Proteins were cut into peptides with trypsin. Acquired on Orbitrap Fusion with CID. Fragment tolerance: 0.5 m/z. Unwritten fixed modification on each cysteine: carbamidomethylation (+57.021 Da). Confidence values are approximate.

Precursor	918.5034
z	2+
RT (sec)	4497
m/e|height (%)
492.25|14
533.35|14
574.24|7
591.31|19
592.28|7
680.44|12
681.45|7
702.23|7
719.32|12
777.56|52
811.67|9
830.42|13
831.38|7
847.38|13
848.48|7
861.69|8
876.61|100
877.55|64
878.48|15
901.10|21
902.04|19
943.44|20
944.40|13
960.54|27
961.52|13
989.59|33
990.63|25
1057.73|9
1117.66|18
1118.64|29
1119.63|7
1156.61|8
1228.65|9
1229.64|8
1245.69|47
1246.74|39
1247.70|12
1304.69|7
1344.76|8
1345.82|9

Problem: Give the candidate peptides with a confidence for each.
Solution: VDYNVQQLPVFSLWK
How sure: confident

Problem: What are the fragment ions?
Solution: 492.25 b4+, 533.35 y4+, 574.24 b5-NH3+, 591.31 b5+, 592.28 b5+ M+1, 680.44 y5+, 702.23 b6-NH3+, 719.32 b6+, 811.67 y13++, 830.42 b7-NH3+, 831.38 b7-NH3+ M+1, 847.38 b7+, 848.48 b7+ M+1, 876.61 y7+, 877.55 y7+ M+1, 943.44 b8-NH3+, 944.40 b8-NH3+ M+1, 960.54 b8+, 961.52 b8+ M+1, 989.59 y8+, 990.63 y8+ M+1, 1117.66 y9+, 1156.61 b10+, 1228.65 y10-NH3+, 1229.64 y10-NH3+ M+1, 1245.69 y10+, 1246.74 y10+ M+1, 1344.76 y11+

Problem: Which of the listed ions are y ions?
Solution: y4, y5, y7, y8, y9, y10, y11 and y13.

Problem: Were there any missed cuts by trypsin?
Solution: No missed cleavages.

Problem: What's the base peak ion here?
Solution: The peak at m/z 876.61 is y7+: the last 7 residues (PVFSLWK), charge 1+.